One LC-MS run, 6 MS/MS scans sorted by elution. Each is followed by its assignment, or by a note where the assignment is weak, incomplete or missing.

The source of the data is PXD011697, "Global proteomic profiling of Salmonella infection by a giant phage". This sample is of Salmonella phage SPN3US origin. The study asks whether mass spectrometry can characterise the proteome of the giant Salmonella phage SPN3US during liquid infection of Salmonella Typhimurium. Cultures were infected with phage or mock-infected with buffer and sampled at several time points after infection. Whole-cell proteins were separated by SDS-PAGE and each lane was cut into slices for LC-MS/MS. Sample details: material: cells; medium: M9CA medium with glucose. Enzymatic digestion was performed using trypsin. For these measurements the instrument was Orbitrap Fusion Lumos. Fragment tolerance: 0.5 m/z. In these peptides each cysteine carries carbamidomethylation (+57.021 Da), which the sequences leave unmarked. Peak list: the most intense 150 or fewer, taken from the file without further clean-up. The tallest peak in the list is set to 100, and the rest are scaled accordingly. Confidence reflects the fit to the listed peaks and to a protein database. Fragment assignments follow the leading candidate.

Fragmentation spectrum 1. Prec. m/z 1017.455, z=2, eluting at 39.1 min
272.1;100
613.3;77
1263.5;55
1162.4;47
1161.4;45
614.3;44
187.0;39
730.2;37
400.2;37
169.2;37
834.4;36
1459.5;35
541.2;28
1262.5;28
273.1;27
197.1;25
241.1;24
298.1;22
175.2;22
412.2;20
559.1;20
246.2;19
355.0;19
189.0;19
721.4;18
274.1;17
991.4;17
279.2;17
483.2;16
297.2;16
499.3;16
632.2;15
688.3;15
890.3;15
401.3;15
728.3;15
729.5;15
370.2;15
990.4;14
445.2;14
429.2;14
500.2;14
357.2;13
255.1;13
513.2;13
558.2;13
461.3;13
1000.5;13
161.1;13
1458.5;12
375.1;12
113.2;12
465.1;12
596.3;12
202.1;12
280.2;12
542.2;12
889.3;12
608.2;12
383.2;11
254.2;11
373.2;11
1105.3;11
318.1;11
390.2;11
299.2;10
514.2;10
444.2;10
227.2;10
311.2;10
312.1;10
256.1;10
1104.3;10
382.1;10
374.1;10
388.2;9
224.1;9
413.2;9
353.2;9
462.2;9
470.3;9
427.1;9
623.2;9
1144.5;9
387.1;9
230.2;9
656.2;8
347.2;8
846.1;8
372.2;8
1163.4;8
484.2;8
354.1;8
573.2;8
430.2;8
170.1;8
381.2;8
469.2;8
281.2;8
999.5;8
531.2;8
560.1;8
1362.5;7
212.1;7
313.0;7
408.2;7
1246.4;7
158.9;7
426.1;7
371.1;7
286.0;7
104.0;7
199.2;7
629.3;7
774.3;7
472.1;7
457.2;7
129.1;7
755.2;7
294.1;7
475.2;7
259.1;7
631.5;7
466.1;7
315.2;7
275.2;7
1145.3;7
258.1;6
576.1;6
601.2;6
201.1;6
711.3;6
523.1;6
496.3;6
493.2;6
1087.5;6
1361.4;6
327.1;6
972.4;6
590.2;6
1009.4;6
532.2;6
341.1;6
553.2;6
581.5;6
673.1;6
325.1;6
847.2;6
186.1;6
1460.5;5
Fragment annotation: 104.0 [immonium M] | 161.1 [a2] | 175.2 [y1] | 189.0 [b2] | 246.2 [b3] | 254.2 [y2-H2O] | 272.1 [y2] | 347.2 [a4] | 357.2 [b4-H2O] | 375.1 [b4] | 383.2 [y3-NH3] | 400.2 [y3] | 444.2 [b5-H2O] | 499.3 [y4] | 558.2 [b6-H2O] | 559.1 [b6-NH3] | 560.1 [b6-NH3 M+1] | 576.1 [b6] | 596.3 [y5-H2O] | 656.2 [b7-NH3] | 673.1 [b7] | 711.3 [y6-H2O] | 730.2 [y13++] | 755.2 [b8-NH3] | 889.3 [y7] | 972.4 [y8-H2O] | 990.4 [y8] | 1087.5 [y9-NH3] | 1104.3 [y9] | 1144.5 [y10-NH3] | 1161.4 [y10] | 1262.5 [y11] | 1458.5 [y13]
Best match: GMGESNPVTGNTCDN(deam)VKPR
Chance of being right: 85%
Modified residues: deamidation on N15
Molecular formula: C80H132N26O32S2
Calculated mass: 2032.8942 Da
Bond coverage: 14 of 18
Precursor neutral mass: 2032.895 Da

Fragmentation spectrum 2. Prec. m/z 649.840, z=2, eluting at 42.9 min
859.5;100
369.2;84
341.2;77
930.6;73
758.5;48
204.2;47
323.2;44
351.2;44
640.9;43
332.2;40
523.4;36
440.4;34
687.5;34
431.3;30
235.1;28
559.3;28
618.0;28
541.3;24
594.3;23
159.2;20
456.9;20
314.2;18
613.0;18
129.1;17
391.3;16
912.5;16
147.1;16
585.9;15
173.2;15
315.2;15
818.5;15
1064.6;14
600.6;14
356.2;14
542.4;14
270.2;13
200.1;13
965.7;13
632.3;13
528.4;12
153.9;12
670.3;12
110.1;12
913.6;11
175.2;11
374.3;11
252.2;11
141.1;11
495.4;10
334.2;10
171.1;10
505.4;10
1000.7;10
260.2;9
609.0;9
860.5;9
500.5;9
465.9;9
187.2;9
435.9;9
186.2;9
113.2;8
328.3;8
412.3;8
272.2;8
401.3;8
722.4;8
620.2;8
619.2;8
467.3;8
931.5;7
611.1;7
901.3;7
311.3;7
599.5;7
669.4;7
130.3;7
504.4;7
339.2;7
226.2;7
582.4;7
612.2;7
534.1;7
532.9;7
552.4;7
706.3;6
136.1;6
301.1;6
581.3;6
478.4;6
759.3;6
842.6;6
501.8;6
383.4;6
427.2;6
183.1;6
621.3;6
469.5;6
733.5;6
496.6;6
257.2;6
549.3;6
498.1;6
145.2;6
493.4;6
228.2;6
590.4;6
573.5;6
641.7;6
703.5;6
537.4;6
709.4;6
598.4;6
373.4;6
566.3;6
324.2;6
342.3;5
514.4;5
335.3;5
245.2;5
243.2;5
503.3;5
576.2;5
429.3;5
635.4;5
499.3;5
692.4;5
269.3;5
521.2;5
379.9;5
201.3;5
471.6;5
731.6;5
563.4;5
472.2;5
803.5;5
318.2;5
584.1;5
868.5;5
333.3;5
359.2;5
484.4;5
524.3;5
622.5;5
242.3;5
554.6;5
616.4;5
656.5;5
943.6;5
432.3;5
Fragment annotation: 129.1 [y1-H2O] | 147.1 [y1] | 183.1 [b2] | 186.2 [y2-H2O] | 204.2 [y2] | 252.2 [b3-H2O] | 270.2 [b3] | 314.2 [y3-H2O] | 332.2 [y3] | 341.2 [a4] | 351.2 [b4-H2O] | 369.2 [b4] | 412.3 [a5] | 431.3 [y4] | 432.3 [y4 M+1] | 440.4 [b5] | 465.9 [y9++] | 523.4 [b6-H2O] | 524.3 [b6-H2O M+1] | 541.3 [b6] | 559.3 [y5] | 594.3 [b7-H2O or y12++] | 640.9 [prec-H2O++] | 687.5 [y6] | 722.4 [b8-H2O] | 758.5 [y7] | 759.3 [y7 M+1] | 859.5 [y8] | 860.5 [y8 M+1] | 868.5 [b9] | 912.5 [y9-H2O] | 930.6 [y9] | 931.5 [y9 M+1]
Best match: (pyro)-EASVATAQQVQGK
Chance of being right: 75%
Precursor neutral mass: 1297.665 Da

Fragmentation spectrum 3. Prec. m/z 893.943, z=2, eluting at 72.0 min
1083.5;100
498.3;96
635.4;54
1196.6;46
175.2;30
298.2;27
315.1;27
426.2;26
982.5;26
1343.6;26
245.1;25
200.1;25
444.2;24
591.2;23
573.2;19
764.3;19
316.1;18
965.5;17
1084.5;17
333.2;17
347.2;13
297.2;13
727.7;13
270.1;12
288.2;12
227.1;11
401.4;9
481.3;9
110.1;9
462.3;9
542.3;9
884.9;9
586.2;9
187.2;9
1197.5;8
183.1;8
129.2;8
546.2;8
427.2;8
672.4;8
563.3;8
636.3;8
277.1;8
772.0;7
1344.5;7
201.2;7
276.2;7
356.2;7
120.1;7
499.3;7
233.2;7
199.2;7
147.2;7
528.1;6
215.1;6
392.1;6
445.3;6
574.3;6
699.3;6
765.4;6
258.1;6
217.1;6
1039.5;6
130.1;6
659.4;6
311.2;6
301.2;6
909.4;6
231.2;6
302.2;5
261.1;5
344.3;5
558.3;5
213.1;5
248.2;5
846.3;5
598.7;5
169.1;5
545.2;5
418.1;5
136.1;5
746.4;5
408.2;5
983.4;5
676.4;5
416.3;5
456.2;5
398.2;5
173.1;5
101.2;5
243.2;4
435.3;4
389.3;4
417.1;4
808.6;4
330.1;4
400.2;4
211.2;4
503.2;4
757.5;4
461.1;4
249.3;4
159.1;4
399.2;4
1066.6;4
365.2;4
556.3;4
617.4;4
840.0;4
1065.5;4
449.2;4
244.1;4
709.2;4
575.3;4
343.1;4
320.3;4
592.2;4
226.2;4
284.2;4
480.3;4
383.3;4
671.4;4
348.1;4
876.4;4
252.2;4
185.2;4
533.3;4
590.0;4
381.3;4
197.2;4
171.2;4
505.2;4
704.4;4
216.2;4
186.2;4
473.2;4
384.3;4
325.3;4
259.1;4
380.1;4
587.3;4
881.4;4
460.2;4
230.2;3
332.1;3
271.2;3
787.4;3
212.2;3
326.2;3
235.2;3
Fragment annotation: 110.1 [immonium H] | 120.1 [immonium F] | 175.2 [y1] | 217.1 [a2] | 227.1 [b2-H2O] | 245.1 [b2] | 270.1 [y2-H2O] | 288.2 [y2] | 298.2 [b3-H2O] | 316.1 [b3] | 383.3 [y3-H2O] | 401.4 [y3] | 426.2 [b4-H2O] | 444.2 [b4] | 445.3 [b4 M+1] | 480.3 [y4-H2O] | 481.3 [y4-NH3] | 498.3 [y4] | 499.3 [y4 M+1] | 542.3 [y8++] | 563.3 [a5] | 573.2 [b5-H2O] | 591.2 [b5] | 592.2 [b5 M+1] | 617.4 [y5-H2O] | 635.4 [y5] | 636.3 [y5 M+1] | 676.4 [a6] | 704.4 [b6] | 746.4 [y6-H2O] | 764.3 [y6] | 765.4 [y6 M+1] | 787.4 [b7-H2O] | 884.9 [prec-H2O++] | 965.5 [y7-NH3] | 982.5 [y7] | 983.4 [y7 M+1] | 1065.5 [y8-H2O] | 1083.5 [y8] | 1084.5 [y8 M+1] | 1196.6 [y9] | 1197.5 [y9 M+1] | 1343.6 [y10] | 1344.5 [y10 M+1]
Best match: EDAQFITW(diox)EHPLIR
Chance of being right: 90%
Modified residues: dioxidation on W8
Molecular formula: C81H119N21O25
Calculated mass: 1785.8686 Da
Bond coverage: 12 of 13
Precursor neutral mass: 1785.871 Da

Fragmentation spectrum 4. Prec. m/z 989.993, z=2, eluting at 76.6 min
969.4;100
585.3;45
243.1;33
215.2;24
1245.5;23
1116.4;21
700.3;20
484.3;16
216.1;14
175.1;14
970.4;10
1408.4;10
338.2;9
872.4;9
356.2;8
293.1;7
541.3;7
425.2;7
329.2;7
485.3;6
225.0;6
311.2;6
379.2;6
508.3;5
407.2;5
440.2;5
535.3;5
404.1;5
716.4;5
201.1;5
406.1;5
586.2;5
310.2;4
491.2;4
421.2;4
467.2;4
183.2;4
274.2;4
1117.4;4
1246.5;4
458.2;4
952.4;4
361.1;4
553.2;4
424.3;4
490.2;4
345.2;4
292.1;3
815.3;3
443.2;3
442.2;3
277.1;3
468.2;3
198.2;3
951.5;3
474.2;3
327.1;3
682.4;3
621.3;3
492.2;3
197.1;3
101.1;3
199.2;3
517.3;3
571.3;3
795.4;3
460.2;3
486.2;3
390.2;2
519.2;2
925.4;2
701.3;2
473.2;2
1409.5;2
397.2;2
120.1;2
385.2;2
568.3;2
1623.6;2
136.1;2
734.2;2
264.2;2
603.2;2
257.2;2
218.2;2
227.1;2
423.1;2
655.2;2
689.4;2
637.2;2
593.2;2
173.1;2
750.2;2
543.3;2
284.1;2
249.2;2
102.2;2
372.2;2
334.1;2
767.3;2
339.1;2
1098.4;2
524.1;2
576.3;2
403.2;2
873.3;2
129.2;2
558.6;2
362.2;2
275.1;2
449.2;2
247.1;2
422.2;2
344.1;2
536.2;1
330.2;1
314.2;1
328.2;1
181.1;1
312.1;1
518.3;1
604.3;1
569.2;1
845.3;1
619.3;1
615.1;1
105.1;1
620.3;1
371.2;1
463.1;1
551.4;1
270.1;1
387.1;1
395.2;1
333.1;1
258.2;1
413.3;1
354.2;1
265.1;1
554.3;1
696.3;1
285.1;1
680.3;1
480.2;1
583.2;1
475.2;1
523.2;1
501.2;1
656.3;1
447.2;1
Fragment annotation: no ion series assigned
Best match: none found
Precursor neutral mass: 1977.971 Da

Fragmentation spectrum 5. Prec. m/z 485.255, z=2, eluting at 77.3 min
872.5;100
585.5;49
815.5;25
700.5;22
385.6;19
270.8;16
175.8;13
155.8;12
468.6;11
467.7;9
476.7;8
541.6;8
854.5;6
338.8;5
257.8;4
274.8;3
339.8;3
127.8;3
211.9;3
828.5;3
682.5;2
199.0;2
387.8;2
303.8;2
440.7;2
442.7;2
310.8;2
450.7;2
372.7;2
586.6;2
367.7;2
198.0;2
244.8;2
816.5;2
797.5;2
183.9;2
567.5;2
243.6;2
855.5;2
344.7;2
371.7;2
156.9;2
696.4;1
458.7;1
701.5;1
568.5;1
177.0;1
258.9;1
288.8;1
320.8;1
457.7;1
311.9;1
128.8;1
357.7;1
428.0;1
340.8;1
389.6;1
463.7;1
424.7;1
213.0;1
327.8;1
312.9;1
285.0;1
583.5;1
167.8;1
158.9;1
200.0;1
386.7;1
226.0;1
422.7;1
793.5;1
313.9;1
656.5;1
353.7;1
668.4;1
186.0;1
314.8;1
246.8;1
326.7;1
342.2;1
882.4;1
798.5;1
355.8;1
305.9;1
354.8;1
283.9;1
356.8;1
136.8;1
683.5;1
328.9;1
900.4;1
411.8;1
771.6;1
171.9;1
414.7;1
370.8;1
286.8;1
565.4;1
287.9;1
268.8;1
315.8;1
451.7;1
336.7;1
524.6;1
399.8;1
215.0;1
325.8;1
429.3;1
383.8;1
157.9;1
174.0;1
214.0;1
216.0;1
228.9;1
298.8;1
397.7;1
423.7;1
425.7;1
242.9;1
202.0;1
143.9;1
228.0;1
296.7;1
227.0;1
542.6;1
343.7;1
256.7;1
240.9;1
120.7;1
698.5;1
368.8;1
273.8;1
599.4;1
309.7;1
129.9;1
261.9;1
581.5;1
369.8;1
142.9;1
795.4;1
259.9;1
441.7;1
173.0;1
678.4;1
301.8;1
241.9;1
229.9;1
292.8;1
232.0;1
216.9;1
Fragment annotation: 155.8 [b1] | 270.8 [b2] | 585.5 [y5] | 586.6 [y5 M+1] | 682.5 [y6-NH3] | 683.5 [y6-NH3 M+1]
Best match: (+26)-EDNTLPVR
Chance of being right: 85%
Modified residues: an acetaldehyde adduct on the N-terminus
Calculated mass: 968.4927 Da
Bond coverage: 3 of 7
Precursor neutral mass: 968.495 Da

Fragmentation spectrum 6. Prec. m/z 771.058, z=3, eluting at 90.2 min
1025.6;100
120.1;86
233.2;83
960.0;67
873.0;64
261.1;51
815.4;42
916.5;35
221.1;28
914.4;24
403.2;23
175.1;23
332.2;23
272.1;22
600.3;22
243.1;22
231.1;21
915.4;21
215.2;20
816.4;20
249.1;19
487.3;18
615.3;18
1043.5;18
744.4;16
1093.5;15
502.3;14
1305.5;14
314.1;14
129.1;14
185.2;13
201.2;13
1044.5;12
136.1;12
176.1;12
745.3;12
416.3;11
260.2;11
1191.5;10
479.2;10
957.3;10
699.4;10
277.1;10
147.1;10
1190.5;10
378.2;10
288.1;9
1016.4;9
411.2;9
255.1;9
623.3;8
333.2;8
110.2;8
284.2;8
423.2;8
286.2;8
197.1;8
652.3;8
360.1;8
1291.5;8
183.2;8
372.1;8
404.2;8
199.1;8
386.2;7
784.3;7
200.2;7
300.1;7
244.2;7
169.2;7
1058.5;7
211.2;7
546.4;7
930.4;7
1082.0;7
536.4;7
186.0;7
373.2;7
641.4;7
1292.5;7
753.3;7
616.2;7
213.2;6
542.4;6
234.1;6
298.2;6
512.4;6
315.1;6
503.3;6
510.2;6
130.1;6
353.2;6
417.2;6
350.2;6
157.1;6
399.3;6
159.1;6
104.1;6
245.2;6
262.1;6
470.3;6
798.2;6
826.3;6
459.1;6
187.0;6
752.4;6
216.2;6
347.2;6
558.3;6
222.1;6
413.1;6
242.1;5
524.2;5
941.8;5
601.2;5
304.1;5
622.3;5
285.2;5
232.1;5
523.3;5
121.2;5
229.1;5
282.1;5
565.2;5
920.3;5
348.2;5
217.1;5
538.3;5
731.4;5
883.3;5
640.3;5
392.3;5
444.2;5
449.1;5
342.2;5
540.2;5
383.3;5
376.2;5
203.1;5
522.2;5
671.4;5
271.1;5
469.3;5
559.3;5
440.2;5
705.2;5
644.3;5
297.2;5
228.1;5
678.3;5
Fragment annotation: 104.1 [immonium M] | 120.1 [immonium F] | 136.1 [immonium Y] | 159.1 [immonium W] | 175.1 [y1] | 233.2 [a2] | 243.1 [b2-H2O] | 261.1 [b2] | 288.1 [y2] | 392.3 [b3] | 416.3 [y4] | 479.2 [b4] | 487.3 [y5] | 600.3 [y6] | 601.2 [y6 M+1] | 699.4 [y7] | 815.4 [y14-H2O++] | 873.0 [y15++] | 916.5 [y16++] | 960.0 [y17++] | 1025.6 [y18++] | 1093.5 [y10] | 1305.5 [y12]
Best match: FLMSSPWRPDYCAVIAGALR selected as M+1
Chance of being right: 99%
Modified residues: only the fixed ones
Molecular formula: C105H160N28O27S2
Calculated mass: 2309.1449 Da
Bond coverage: 12 of 19
Precursor neutral mass: 2310.152 Da (M+1 peak)